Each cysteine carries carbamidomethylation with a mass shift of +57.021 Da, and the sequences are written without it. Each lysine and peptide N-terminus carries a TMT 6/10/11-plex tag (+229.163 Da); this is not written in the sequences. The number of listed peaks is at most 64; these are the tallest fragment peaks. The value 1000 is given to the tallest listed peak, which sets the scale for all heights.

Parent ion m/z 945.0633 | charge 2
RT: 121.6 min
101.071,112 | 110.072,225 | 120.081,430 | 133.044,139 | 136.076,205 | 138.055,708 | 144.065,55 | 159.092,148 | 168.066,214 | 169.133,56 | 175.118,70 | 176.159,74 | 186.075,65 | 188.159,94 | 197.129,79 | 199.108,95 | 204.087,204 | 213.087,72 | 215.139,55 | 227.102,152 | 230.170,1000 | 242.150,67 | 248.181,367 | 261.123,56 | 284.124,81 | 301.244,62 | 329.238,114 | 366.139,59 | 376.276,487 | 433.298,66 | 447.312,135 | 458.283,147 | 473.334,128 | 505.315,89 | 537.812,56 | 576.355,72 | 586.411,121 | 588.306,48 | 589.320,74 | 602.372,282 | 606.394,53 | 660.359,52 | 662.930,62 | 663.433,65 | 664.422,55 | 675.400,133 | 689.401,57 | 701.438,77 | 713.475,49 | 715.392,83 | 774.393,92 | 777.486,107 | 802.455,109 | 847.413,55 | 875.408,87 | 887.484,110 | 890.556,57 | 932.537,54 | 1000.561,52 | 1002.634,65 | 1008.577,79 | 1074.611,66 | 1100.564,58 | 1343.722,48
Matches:
- VEMANLLTELVAK (0.99)
PTMs: only the fixed ones
Elemental formula: C79[13C]8H151N17[15N]2O24S
Monoisotopic mass: 1888.1109 Da
Error: +0.6 ppm
Share of listed intensity explained: 29%
Bond coverage: 10 of 12
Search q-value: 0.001
Protein: Apolipoprotein B (APOB, A0A8I3S4D1)
Observed mass: 1888.112 Da
Residues the ladder does not order: T8-L10
Explained peaks: 376.276 = y1, 447.312 = y2, 1002.634 = y7, 329.238 = b1, 458.283 = b2, 589.320 = b3, 660.359 = b4, 774.393 = b5, 887.484 = b6, 1000.561 = b7, 1343.722 = b10, 301.244 = a1, 230.170 = intact tag

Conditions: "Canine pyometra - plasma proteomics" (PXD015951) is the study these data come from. The sample originates from Canis lupus familiaris. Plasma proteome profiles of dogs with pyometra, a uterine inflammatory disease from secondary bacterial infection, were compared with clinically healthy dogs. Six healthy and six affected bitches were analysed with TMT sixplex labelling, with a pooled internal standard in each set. Experimental condition: material: blood plasma. The proteins were cleaved with trypsin. The mass spectrometer used for acquisition was Q Exactive Plus.